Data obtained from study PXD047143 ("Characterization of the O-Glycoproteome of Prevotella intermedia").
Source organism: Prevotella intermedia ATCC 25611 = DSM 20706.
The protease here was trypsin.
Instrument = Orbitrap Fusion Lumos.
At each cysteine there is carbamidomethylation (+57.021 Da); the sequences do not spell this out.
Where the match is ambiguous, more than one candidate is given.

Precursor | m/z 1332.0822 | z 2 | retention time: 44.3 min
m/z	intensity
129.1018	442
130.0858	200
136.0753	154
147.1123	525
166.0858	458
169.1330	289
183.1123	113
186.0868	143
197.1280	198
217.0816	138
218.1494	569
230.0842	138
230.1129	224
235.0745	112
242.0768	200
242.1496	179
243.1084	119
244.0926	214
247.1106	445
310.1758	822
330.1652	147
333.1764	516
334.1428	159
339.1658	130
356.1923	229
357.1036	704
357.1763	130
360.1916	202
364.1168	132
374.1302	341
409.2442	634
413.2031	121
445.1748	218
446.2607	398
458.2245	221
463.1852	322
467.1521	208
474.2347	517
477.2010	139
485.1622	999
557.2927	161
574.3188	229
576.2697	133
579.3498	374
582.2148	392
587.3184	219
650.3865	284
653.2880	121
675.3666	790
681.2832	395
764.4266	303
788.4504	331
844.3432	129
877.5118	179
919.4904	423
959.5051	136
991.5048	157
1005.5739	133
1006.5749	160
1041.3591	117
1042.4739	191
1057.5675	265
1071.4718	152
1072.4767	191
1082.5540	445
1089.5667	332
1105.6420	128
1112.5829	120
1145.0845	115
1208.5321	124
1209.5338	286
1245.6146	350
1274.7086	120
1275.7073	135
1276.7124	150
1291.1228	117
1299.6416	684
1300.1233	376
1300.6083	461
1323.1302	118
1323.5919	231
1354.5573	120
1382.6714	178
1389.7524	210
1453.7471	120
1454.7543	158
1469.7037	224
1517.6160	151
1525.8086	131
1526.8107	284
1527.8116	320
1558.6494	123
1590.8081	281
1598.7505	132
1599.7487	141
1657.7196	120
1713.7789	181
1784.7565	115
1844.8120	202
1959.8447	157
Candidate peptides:
* VM[Oxidation]SELQDMDESHYYMITQLDAK - confident, 99%
Molecular formula: C113H175N27O41S3
Monoisotopic mass: 2662.1601 Da
Precursor mass error: -3.8 ppm
Share of listed intensity explained: 38%
Bonds covered: 20 of 21
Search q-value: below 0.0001
Measured neutral mass: 2662.150 Da
Assigned peaks: y(6)+ = 675.37, y(2)+ = 218.15, y(1)+ = 147.11, internal MITQ = 474.23, y(3)+ = 333.18, y(9)+ = 1082.55, b(2)+ = 247.11, y(1)-H2O+ = 129.10, y(8)+ = 919.49, y(4)+ = 446.26, y(10)+ = 1245.61, y(7)+ = 788.45, b(4)+ = 463.19, y(5)+ = 574.32, y(12)+ = 1469.70, internal SELQ = 458.22, b(4)-H2O+ = 445.17, y(15)+ = 1844.81, y(1)-NH3+ = 130.09, y(14)+ = 1713.78, y(11)+ = 1382.67, y(5)-NH3+ = 557.29, b(3)+ = 334.14, y(16)+ = 1959.84, immonium Y = 136.08, b(13)-CH4SO+ = 1517.62, internal SEL = 330.17, y(13)+ 13C = 1599.75, internal M[Oxidation]SEL = 477.20, b(5)+ = 576.27, internal M[Oxidation]SE = 364.12, y(13)+ = 1598.75, internal LQD = 357.18, b(12)-CH4SO+ = 1354.56, b(2)-CH4SO+ = 183.11